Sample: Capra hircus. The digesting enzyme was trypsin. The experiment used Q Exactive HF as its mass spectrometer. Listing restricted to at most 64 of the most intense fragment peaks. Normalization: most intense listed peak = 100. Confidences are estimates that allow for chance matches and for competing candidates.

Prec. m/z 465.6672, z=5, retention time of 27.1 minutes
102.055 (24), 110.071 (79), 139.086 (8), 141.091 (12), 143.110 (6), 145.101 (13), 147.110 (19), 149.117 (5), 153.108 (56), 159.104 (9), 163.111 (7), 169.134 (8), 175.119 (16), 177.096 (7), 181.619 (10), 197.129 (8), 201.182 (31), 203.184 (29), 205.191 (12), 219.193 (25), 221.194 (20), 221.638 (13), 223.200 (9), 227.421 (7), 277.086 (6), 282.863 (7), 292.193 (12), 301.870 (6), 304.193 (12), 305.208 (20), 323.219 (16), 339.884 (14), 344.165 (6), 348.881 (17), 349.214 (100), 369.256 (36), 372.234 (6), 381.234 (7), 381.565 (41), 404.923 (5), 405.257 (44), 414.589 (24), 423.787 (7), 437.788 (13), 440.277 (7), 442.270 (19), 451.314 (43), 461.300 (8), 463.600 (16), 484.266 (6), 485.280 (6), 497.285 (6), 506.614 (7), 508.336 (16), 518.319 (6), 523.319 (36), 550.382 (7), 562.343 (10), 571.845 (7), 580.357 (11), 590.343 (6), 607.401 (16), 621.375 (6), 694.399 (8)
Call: [iTRAQ8plex]-HGK[iTRAQ8plex]NPVM[Oxidation]ELNEK[iTRAQ8plex] - confident, 99%
Modifications: an iTRAQ 8-plex tag on the N-terminus, an iTRAQ 8-plex tag on K3, oxidation on M7 and an iTRAQ 8-plex tag on K12 | Formula: C80[13C]21H170N27[15N]3O29S | Calculated mass: 2323.3086 Da | Intensity explained: 43% | Cleavages seen: 9 of 11 | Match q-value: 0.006 | Neutral mass: 2323.300 Da | Residues whose order the peaks leave open: G2-N4
Peak labels: 102.055 (imm E), 110.071 (imm H), 221.638 (b1(2+)), 305.208 (intact tag), 349.214 (b4(3+)), 381.565 (b5(3+)), 414.589 (b6(3+)), 442.270 (b1), 451.314 (y1), 463.600 (b7(3+)), 506.614 (b8(3+)), 523.319 (b4(2+)), 562.343 (y2-18), 571.845 (b5(2+)), 580.357 (y2), 621.375 (b6(2+)), 694.399 (y3)